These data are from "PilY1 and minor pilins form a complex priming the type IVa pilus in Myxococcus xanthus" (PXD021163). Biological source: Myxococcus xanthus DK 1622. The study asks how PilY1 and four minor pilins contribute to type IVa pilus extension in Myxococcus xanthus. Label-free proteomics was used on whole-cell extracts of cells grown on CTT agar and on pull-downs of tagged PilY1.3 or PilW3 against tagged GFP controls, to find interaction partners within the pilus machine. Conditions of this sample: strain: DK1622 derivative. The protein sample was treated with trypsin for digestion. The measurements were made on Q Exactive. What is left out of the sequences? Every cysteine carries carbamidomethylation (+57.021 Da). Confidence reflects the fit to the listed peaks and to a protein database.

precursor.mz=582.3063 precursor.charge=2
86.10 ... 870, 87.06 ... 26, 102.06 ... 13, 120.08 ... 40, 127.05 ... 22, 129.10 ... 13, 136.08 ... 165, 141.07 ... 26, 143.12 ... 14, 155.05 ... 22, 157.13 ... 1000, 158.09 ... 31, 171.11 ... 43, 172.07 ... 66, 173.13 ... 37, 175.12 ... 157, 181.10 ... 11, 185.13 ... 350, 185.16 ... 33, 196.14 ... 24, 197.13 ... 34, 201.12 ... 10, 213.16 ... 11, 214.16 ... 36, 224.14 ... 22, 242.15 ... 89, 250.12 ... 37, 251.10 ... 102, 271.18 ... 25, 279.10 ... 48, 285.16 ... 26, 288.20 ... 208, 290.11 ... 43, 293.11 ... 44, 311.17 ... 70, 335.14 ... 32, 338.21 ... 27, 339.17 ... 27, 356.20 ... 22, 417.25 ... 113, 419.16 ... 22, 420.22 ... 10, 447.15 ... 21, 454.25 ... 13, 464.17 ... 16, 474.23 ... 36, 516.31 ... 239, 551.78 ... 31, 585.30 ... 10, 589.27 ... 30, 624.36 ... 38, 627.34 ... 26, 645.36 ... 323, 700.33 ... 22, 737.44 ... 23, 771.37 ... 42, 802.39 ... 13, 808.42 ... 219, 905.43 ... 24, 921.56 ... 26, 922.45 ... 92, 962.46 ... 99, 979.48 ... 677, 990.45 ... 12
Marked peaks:
y1 +R	175.12
y2 +L	288.20
y3 +E	417.25
y4 +V	516.31
y5 +E	645.36
y6 +Y	808.42
y8 +GN	979.48
b2 +AL	185.13
b3 +G	242.15
b4 +N	356.20
y1-NH3	158.09
y2-NH3	271.18
y5-H2O	627.34
y7-NH3	905.43
y8-NH3	962.46
b3-H2O	224.14
b4-NH3	339.17
a2	157.13
a3	214.16
LG-CO internal	143.12
LG internal	171.11
GN internal	172.07
LGN internal	285.16
YE internal	293.11
GNY internal	335.14
imm. L/I	86.10
imm. N	87.06
imm. E	102.06
imm. Y	136.08
Suggested sequence: ALGNYEVELR
Match probability: 99%
Theoretical neutral mass: 1162.5982 Da
Intensity explained: 82%
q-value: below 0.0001
Source protein: Large ribosomal subunit protein bL9 (rplI, Q1D289)
Protein's organism: Myxococcus xanthus